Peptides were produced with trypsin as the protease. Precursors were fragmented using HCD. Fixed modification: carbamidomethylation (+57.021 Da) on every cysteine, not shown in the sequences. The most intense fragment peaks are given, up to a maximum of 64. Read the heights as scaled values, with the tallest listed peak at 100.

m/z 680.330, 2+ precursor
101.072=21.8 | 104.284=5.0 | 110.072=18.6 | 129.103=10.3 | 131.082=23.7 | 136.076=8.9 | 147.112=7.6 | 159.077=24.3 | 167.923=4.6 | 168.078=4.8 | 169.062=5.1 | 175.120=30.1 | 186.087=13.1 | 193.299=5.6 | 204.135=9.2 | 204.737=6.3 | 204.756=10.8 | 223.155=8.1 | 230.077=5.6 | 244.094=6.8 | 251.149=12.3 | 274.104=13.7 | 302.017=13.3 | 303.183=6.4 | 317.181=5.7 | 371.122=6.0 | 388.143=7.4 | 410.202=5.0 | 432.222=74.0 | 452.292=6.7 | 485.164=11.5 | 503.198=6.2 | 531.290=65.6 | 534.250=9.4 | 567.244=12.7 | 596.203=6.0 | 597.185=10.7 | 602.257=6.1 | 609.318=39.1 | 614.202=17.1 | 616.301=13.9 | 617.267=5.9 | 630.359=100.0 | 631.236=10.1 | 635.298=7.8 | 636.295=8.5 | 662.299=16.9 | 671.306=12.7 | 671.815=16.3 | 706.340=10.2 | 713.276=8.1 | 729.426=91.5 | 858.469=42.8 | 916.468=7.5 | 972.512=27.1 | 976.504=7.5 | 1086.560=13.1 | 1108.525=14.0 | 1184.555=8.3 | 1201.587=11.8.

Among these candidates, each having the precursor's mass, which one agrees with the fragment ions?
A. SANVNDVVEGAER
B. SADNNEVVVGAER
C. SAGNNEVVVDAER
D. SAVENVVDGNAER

B, namely SADNNEVVVGAER. Totals of matched b and y ions: 4 for A, 13 for B, 4 for C and 3 for D.

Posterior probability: 99%
Peak labels: a2 (131.082); b2 (159.077); y1 (175.120); int DN (230.077); int NE (244.094); b3 (274.104); b4-NH3 (371.122); b4 (388.143); y4 (432.222); b5-NH3 (485.164); y5 (531.290); b6-NH3 (614.202); y6 (630.359); b6 (631.236); precursor-NH3++ (671.815); b7-NH3 (713.276); y7 (729.426); y8 (858.469); y9 (972.512); y10 (1086.560); y11-NH3 (1184.555); y11 (1201.587)